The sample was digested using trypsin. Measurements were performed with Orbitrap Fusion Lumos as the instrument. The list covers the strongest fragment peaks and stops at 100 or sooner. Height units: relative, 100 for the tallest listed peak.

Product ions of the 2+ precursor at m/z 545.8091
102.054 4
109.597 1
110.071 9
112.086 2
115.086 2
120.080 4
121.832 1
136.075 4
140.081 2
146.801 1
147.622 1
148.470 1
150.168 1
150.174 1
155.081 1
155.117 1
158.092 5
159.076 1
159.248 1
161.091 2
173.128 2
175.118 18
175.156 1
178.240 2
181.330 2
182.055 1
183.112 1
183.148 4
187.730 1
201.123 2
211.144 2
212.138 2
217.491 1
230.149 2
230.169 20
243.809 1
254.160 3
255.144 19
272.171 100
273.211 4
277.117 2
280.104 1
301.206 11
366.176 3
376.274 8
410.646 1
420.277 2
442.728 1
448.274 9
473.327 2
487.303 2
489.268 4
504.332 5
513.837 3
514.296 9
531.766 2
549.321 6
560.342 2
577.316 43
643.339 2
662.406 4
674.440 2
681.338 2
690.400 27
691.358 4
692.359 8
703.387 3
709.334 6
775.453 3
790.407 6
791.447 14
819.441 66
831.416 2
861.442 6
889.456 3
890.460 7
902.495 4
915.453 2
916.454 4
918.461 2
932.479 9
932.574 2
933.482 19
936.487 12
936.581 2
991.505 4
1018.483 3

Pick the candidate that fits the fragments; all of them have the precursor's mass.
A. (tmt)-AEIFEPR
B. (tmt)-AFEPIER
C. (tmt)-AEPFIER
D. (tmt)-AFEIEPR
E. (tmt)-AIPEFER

Best fit: D
b and y ions matched: 6 for A, 7 for B, 3 for C, 10 for D and 3 for E.

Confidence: 99%
Fragment ions: y2 (272.17); b5 (819.44); b3 (577.32); b4 (690.40); whole tag (230.17); y2-NH3 (255.14); y1 (175.12); a5 (791.45); b1 (301.21); y4 (514.30); b2 (448.27); y6 (790.41); a3 (549.32); y1-NH3 (158.09); a4 (662.41); imm F (120.08); imm E (102.05); a1 (273.21); y2-H2O (254.16); y5 (643.34); imm R-NH3 (112.09); int. FE (277.12); a2 (420.28)